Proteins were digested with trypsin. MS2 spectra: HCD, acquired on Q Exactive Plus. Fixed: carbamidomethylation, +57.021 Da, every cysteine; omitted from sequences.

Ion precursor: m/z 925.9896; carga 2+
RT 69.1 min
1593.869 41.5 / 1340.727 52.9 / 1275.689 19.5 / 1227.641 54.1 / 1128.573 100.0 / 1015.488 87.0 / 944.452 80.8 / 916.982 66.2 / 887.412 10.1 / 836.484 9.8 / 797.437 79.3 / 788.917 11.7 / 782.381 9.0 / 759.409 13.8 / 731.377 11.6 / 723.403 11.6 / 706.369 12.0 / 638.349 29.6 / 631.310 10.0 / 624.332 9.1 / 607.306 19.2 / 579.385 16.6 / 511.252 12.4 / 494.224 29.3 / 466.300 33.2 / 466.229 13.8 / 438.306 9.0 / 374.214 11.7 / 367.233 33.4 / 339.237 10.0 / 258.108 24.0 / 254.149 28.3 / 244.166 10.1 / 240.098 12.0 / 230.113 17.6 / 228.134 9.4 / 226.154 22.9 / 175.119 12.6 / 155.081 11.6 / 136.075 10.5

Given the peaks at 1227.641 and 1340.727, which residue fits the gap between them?
The spacing comes out at 113.086. That corresponds to leucine or isoleucine (L/I), residue mass 113.084.

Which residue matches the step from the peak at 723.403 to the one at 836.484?
gap=113.081; residue=leucine or isoleucine (L/I); residue mass=113.084

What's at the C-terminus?
R (arginine).

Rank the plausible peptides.
- QEPGVLVLAGQQQEAQR (99%)

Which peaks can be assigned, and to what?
{"internal PG": 155.081, "y1": 175.119, "a2": 230.113, "b2-H2O": 240.098, "internal PGV": 254.149, "b2": 258.108, "internal PGVL": 367.233, "y3": 374.214, "internal PGVLV": 466.300, "b5-NH3": 494.224, "b5": 511.252, "internal PGVLVL": 579.385, "b6-NH3": 607.306, "b6": 624.332, "y5": 631.310, "b7-NH3": 706.369, "b7": 723.403, "y15-NH3^2": 788.917, "y15^2": 797.437, "b8": 836.484, "prec-H2O^2": 916.982, "y8": 944.452, "y9": 1015.488, "y10": 1128.573, "y11": 1227.641, "y12": 1340.727, "y15": 1593.869}

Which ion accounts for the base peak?
What appears at m/z 1128.573 is y10, namely the last 10 residues (LAGQQQEAQR), charge 1+.

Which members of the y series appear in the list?
y1, y3, y5, y8, y9, y10, y11, y12 and y15.